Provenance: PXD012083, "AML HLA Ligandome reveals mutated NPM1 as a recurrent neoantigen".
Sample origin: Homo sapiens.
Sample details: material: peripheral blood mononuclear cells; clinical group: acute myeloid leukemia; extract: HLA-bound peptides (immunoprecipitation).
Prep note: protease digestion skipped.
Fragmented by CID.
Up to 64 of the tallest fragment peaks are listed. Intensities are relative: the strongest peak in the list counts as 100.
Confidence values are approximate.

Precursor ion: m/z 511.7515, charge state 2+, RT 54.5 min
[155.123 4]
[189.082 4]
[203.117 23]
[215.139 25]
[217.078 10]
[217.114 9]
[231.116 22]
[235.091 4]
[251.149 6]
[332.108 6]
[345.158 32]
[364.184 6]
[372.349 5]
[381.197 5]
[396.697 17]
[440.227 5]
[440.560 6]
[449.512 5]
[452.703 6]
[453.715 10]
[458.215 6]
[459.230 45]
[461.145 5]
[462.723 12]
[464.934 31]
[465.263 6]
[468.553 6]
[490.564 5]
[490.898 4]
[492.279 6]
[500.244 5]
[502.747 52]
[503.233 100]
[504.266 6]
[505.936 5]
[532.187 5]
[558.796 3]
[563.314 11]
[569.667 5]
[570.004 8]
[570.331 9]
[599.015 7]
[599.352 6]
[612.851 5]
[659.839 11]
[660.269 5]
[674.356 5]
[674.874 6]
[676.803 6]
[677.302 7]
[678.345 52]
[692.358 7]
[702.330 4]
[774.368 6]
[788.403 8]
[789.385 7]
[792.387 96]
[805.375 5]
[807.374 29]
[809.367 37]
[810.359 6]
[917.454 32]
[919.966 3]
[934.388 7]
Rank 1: VMNPKFAES (95%)
Share of listed intensity explained: 50%
Bonds covered: 4 of 8
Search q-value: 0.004
Source protein: Integrin beta-2 (ITGB2, P05107)
Protein positions: 761-769
Residues the ladder does not order: V1-M2, P4-A7
Labelled peaks:
[155.123 4] "none"
[189.082 4] "none"
[203.117 23] "none"
[215.139 25] "none"
[217.078 10] "none"
[217.114 9] "none"
[231.116 22] "b2"
[235.091 4] "y2"
[251.149 6] "none"
[332.108 6] "none"
[345.158 32] "b3"
[364.184 6] "none"
[372.349 5] "none"
[381.197 5] "none"
[396.697 17] "y7^2"
[440.227 5] "none"
[440.560 6] "none"
[449.512 5] "none"
[452.703 6] "none"
[453.715 10] "none"
[458.215 6] "none"
[459.230 45] "b8^2"
[461.145 5] "none"
[462.723 12] "none"
[464.934 31] "none"
[465.263 6] "none"
[468.553 6] "none"
[490.564 5] "none"
[490.898 4] "none"
[492.279 6] "none"
[500.244 5] "none"
[502.747 52] "parent-H2O^2"
[503.233 100] "parent-NH3^2"
[504.266 6] "none"
[505.936 5] "none"
[532.187 5] "none"
[558.796 3] "none"
[563.314 11] "none"
[569.667 5] "none"
[570.004 8] "none"
[570.331 9] "none"
[599.015 7] "none"
[599.352 6] "none"
[612.851 5] "none"
[659.839 11] "none"
[660.269 5] "none"
[674.356 5] "none"
[674.874 6] "none"
[676.803 6] "none"
[677.302 7] "none"
[678.345 52] "y6"
[692.358 7] "none"
[702.330 4] "none"
[774.368 6] "none"
[788.403 8] "none"
[789.385 7] "none"
[792.387 96] "y7"
[805.375 5] "none"
[807.374 29] "none"
[809.367 37] "none"
[810.359 6] "none"
[917.454 32] "b8"
[919.966 3] "none"
[934.388 7] "none"